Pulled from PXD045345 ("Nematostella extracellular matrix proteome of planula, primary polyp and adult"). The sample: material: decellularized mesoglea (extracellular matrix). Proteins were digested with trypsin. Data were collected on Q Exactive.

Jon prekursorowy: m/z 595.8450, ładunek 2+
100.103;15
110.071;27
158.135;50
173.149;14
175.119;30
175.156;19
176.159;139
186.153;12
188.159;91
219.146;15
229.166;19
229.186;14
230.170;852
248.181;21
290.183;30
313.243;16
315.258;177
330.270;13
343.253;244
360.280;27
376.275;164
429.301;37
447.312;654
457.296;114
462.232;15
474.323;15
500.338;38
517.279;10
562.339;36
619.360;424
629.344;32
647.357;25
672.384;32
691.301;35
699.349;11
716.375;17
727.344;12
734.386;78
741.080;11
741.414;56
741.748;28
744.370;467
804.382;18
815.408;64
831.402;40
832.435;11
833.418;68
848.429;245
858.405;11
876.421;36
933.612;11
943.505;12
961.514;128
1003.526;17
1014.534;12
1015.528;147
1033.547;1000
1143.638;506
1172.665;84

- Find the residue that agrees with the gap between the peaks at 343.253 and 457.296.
  The match is asparagine (N): gap 114.043, residue mass 114.043.

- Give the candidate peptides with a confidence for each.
  [TMT6plex]-LNDGDAK[TMT6plex]
Confidence: firm

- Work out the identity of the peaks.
  230.170 is intact tag, 447.312 is y2, 744.370 is b5, 619.360 is y4, 848.429 is y6, 343.253 is b1, 315.258 is a1, 376.275 is y1, 457.296 is b2, 734.386 is y5, 815.408 is b6, 831.402 is y6-17, 429.301 is a2, 562.339 is y3, 629.344 is b4, 716.375 is y5-18, 727.344 is b5-17

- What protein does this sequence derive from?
  Methylcrotonoyl-CoA carboxylase subunit alpha, mitochondrial (NEMVEDRAFT_v1g162924, A7RUP0), residues 541 to 547.

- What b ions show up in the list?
  b1, b2, b4, b5 and b6.

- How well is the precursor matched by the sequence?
  A theoretical m/z of 595.8427 puts the error at +3.9 ppm.

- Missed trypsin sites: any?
  No.